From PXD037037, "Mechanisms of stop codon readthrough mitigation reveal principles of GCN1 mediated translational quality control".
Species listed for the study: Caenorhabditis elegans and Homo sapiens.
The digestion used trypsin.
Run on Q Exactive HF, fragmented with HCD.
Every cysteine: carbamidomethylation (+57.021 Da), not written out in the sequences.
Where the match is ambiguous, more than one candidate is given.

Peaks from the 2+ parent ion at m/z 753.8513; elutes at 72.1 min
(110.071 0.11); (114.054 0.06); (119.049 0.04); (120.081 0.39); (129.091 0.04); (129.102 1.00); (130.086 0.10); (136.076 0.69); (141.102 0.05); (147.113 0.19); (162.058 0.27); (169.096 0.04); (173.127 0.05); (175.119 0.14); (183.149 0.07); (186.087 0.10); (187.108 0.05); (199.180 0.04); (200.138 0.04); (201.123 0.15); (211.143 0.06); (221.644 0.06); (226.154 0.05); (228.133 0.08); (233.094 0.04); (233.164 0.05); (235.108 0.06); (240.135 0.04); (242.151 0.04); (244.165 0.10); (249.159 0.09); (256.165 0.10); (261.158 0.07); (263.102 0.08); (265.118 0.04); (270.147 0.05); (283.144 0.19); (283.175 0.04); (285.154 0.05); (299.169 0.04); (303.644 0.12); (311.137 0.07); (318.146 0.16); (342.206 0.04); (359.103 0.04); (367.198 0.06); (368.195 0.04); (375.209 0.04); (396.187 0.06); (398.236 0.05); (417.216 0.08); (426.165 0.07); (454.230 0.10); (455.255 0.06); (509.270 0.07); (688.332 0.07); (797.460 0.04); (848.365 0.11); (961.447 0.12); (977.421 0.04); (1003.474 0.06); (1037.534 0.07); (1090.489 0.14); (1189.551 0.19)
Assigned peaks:
120.081 immonium F
129.102 y1-18
130.086 y1-17
136.076 immonium Y
147.113 y1
162.058 a1
318.146 b2
342.206 internal VEL
367.198 y3
417.216 b3
454.230 y4
688.332 y6
848.365 y7
961.447 y8
1090.489 y9
1189.551 y10
Interpretation: (ac)-M(ox)KVELCSFSGYK 0.99
PTMs: acetylation on the N-terminus and oxidation on M1
Chemical formula: C66H103N15O21S2
Explained intensity: 54%
Bonds covered: 8 of 11
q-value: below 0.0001
Organism: Homo sapiens
Observed mass: 1505.688 Da
Order not fixed by the main ion series: M1-K2, S7-F8, G10-Y11